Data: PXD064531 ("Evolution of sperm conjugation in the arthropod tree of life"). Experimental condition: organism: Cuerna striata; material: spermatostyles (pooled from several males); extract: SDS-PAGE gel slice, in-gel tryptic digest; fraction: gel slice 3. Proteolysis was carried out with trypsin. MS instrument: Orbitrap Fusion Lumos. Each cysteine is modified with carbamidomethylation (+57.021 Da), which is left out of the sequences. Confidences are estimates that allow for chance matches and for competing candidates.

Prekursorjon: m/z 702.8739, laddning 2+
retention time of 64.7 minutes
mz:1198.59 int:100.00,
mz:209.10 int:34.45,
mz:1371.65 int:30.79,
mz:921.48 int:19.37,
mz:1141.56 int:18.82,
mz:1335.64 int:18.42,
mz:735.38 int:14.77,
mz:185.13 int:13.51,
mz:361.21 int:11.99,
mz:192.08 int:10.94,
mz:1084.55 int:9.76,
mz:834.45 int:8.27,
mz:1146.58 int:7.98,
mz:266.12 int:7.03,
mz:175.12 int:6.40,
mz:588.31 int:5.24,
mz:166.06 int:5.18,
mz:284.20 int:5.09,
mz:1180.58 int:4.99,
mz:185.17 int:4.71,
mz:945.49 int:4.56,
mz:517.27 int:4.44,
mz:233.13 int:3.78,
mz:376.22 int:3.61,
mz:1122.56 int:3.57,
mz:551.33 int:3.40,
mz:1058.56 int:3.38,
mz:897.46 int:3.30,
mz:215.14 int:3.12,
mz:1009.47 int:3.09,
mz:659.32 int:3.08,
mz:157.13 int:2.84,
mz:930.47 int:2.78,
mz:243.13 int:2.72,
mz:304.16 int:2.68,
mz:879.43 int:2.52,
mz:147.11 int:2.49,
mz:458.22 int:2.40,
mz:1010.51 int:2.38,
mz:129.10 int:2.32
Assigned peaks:
147.11 → y1 +K
376.22 → y3 +TQ
879.43 → y7
185.13 → b2 +IA
284.20 → b3 +V
129.10 → y1-H2O
157.13 → a2
Rank 1: IAVLENM[+15.9949]LETQK [90%]
PTMs: oxidation on M7 | Mass error: +0.2 ppm | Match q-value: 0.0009 | Measured neutral mass: 1403.733 Da | Residues whose order the peaks leave open: I1-A2, L4-E5, N6-E9, T10-Q11